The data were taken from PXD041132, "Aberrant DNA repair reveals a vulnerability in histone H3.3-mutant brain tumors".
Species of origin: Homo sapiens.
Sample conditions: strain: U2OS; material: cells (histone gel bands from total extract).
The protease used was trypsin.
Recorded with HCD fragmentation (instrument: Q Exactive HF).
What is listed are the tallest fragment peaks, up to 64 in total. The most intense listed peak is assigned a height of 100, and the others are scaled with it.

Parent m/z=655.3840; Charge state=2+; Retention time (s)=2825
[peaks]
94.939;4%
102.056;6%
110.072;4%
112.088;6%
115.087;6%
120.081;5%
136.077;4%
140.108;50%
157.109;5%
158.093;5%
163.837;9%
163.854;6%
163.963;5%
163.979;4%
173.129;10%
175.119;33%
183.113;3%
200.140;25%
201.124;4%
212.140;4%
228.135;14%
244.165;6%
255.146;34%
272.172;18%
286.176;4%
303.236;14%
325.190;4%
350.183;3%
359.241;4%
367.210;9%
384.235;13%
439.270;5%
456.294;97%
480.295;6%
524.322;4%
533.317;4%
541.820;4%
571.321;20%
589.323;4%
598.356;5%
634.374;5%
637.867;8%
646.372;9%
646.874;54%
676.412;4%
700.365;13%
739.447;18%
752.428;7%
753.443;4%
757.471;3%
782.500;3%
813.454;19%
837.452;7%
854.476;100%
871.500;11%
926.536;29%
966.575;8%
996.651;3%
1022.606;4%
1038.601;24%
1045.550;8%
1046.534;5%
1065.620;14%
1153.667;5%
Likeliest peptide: NIRLIEDK(prop)PR [90%]
Calculated mass: 1308.7514 Da
Matched intensity: 69%
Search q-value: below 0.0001
Precursor neutral mass: 1308.753 Da
Order taken from the database: none
Ions assigned:
y1 175.119
y2 272.172
y3 456.294
y4 571.321
y5 700.365
y6 813.454
y7 926.536
y8 2+ 541.820
y9 2+ 598.356
b2 228.135
b3 384.235
b6 739.447
b7 854.476
b8 1038.601
y1-H2O 157.109
y1-NH3 158.093
y2-NH3 255.146
y3-NH3 439.270
b3-NH3 367.210
b4-NH3 480.295
b7-NH3 837.452
a2 200.140
precursor-H2O 2+ 646.372
precursor-NH3 2+ 646.874
Imm-E 102.056
Imm-R-NH3 112.088